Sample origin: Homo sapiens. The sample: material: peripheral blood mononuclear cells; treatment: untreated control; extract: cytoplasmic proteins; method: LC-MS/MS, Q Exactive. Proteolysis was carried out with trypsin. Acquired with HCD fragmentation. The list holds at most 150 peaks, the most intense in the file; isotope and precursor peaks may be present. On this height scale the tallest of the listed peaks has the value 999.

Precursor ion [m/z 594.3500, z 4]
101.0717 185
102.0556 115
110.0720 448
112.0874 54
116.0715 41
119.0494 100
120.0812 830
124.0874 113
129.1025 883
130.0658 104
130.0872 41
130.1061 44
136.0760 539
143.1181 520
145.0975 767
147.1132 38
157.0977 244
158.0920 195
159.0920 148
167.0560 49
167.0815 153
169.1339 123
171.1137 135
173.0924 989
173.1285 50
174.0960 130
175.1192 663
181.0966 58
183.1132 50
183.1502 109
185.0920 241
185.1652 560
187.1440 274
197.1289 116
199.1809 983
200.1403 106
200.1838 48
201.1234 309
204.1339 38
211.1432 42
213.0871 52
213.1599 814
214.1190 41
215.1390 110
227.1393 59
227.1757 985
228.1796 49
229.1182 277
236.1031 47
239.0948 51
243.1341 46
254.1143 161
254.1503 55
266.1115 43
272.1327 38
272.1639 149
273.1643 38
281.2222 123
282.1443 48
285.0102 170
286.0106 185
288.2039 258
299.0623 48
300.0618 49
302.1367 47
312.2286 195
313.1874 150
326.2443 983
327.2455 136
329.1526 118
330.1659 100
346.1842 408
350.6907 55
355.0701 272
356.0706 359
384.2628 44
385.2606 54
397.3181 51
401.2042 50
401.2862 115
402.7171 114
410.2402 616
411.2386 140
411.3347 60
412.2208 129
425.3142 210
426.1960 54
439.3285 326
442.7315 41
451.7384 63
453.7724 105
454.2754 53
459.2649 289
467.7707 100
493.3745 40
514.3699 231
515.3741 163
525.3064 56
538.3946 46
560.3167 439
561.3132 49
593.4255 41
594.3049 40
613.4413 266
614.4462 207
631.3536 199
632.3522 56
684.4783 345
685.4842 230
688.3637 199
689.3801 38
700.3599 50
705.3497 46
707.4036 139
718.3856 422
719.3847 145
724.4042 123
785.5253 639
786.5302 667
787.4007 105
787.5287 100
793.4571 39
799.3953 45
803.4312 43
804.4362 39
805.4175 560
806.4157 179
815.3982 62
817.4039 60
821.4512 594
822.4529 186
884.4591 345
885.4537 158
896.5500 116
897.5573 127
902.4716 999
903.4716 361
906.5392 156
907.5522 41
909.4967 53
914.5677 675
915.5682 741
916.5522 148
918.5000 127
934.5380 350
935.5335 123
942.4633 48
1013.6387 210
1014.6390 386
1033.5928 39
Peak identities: 175.1192 [y1 +R], 346.1842 [y3 +GN], 459.2649 [y4 +I], 560.3167 [y5 +T], 631.3536 [y6 +A], 718.3856 [y7 +S], 805.4175 [y8 +S], 902.4716 [y9 +P], 451.7384 [y9++], 821.4512 [y16++], 918.5000 [y18++ +PP], 227.1757 [b2 +LI], 326.2443 [b3 +V], 439.3285 [b4 +L], 538.3946 [b5 +V], 158.0920 [y1-NH3], 272.1327 [y2-NH3], 350.6907 [y7-H2O++], 787.4007 [y8-H2O], 884.4591 [y9-H2O], 442.7315 [y9-H2O++], 909.4967 [y18-H2O++], 199.1809 [a2], 411.3347 [a4], 282.1443 [internal PPS], 312.2286 [internal VLV], 313.1874 [internal PSK], 410.2402 [internal PPSK], 412.2208 [internal PTVN], 425.3142 [internal IVLV], 525.3064 [internal PTVNI], 112.0874 [immonium R-NH3], 200.1838 [a2 isotope], 228.1796 [b2 isotope], 327.2455 [b3 isotope], 632.3522 [y6 isotope], 719.3847 [y7 isotope], 806.4157 [y8 isotope], 903.4716 [y9 isotope]
Possible sequences:
- LIVLVPPSKPTVNIPSSATIGNR via the M+1 peak 85%
PTMs: none | Formula: C107H185N29O31 | Share of listed intensity explained: 36% | From protein: Junctional adhesion molecule A (F11R, Q9Y624) | Order not shown by the fragments: S8-I14, G21-N22